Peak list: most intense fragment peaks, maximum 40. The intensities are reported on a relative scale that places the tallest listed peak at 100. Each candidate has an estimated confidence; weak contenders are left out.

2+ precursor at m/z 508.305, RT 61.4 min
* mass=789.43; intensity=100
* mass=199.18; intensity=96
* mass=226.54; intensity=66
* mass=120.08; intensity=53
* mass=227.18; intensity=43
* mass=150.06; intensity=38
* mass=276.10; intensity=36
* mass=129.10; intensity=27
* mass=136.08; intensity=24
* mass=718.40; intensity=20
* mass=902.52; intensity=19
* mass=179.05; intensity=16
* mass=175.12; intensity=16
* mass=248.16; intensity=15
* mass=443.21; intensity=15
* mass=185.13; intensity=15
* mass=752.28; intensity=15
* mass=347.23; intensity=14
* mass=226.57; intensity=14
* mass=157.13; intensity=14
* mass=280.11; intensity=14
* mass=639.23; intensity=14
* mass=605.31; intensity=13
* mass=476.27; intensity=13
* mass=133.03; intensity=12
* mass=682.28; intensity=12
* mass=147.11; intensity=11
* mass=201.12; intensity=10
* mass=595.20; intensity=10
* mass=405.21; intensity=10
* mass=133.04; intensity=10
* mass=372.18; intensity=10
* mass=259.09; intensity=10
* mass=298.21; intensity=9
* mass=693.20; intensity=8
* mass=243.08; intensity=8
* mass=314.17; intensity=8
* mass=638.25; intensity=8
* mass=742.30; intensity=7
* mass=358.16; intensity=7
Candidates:
- LLALEEVTK | 99%
Modifications: none
Molecular formula: C46H82N10O15
Share of listed intensity explained: 55%
Backbone bonds with an ion: 8 of 8
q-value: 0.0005
Measured neutral mass: 1014.595 Da
Labelled peaks:
m/z 129.10: y1-H2O
m/z 147.11: y1
m/z 157.13: internal LA-CO
m/z 185.13: internal LA
m/z 199.18: a2
m/z 201.12: internal VT
m/z 227.18: b2
m/z 248.16: y2
m/z 259.09: internal EE
m/z 298.21: b3
m/z 314.17: internal ALE
m/z 347.23: y3
m/z 358.16: internal EEV
m/z 372.18: internal LEE
m/z 443.21: internal ALEE
m/z 476.27: y4
m/z 605.31: y5
m/z 718.40: y6
m/z 789.43: y7
m/z 902.52: y8

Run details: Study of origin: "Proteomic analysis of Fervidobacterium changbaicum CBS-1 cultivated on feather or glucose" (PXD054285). The sample was sourced from Fervidobacterium changbaicum. The sample: strain: CBS-1; genome: CP026721. Digested with trypsin. The mass spectrometer used for acquisition was Orbitrap Exploris 480.